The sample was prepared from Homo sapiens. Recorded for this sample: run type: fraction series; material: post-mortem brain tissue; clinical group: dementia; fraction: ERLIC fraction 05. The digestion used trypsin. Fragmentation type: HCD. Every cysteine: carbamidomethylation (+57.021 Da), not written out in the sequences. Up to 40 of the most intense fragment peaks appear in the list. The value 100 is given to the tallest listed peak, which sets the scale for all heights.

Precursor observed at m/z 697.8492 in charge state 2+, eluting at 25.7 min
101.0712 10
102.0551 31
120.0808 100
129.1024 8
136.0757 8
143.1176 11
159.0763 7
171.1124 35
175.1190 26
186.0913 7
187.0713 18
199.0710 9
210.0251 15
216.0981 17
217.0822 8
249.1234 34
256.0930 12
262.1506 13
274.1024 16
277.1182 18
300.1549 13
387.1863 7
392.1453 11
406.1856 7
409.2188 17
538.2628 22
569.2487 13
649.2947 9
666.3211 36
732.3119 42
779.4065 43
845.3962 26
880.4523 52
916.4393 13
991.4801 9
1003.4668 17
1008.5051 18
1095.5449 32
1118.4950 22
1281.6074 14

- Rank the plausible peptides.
  LGESQTLQQ(deam)FSR
Confidence: very strong
Could also be: none in contention

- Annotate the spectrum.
  y1 +R (175.1190), y2 +S (262.1506), y3 +F (409.2188), y4 +Q(deam) (538.2628), y5 +Q (666.3211), y6 +L (779.4065), y7 +T (880.4523), y8 +Q (1008.5051), y9 +S (1095.5449), y11 +GE (1281.6074), b2 +LG (171.1124), b3 +E (300.1549), b4 +S (387.1863), y5-NH3 (649.2947), y8-NH3 (991.4801), a2 (143.1176), GE-CO internal (159.0763), GE internal (187.0713), ES-H2O internal (199.0710), SQ internal (216.0981), ES internal (217.0822), Q(deam)F-CO internal (249.1234), GES-H2O internal (256.0930), GES internal (274.1024), Q(deam)F internal (277.1182), Q immonium (101.0712), E immonium (102.0551), F immonium (120.0808)

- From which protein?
  Spectrin alpha chain, non-erythrocytic 1 (SPTAN1, Q13813), residues 1547 to 1558.

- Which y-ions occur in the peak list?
  y1, y2, y3, y4, y5, y6, y7, y8, y9 and y11.